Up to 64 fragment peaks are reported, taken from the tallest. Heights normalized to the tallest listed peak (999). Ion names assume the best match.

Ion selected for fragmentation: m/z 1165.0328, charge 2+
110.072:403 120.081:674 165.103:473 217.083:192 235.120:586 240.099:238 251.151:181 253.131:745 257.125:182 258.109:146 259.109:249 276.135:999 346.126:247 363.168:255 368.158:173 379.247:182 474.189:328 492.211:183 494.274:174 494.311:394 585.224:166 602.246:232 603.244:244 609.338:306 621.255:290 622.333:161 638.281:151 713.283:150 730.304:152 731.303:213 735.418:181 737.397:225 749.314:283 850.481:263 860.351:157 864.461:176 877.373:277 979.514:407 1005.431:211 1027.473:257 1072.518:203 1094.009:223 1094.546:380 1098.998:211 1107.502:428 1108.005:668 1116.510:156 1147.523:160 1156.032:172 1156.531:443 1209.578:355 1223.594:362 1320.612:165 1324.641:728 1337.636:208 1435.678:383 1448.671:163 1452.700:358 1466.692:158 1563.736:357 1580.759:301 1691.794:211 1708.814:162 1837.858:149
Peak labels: y2 +HP (253.131); y4 +KI (494.311); y5 +D (609.338); y6 +Q (737.397); y7 +L (850.481); y9 +DE (1094.546); y10 +E (1223.594); y11 +T (1324.641); y12 +Q (1452.700); y13 +Q (1580.759); y14 +Q (1708.814); y15 +E (1837.858); y17++ +SE (1027.473); b2 +FQ (276.135); b3 +S (363.168); b4 +E (492.211); b5 +E (621.255); b6 +Q (749.314); b7 +Q (877.373); b8 +Q (1005.431); b18++ (1107.502); y2-H2O (235.120); y12-NH3 (1435.678); y13-NH3 (1563.736); y14-NH3 (1691.794); b2-NH3 (259.109); b5-H2O (603.244); b6-H2O (731.303); b7-NH3 (860.351); b18-NH3++ (1098.998); precursor-H2O++ (1156.032); precursor-NH3++ (1156.531); internal SE (217.083); internal EQ-H2O (240.099); internal IH (251.151); internal QQ (257.125); internal EQ (258.109); internal SEE (346.126); internal KIH (379.247); internal DKIH (494.274); imm H (110.072); imm F (120.081); b18++ M+1 (1108.005)
ID: FQSEEQQQTEDELQDKIHP, 99%
Modifications: none | Formula: C98H149N27O39 | Error: +0.2 ppm | Bond coverage: 15 of 18 | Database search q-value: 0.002 | From protein: Beta-casein (CSN2, P02666) | Residues: 48-66 | Protein's organism: Bos taurus

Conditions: This one is from Faecalibacterium duncaniae. Sample conditions: strain: A2-165; medium: BHIS-GAC (brain heart infusion, yeast extract, glucose, acetate, cysteine); material: culture supernatant; extract: Oasis HLB solid-phase extraction, 10 kDa filtrate (peptides); time: 25 h (late stationary phase). Undigested sample; no protease applied. Fragmentation: HCD; instrument: Orbitrap Fusion Lumos.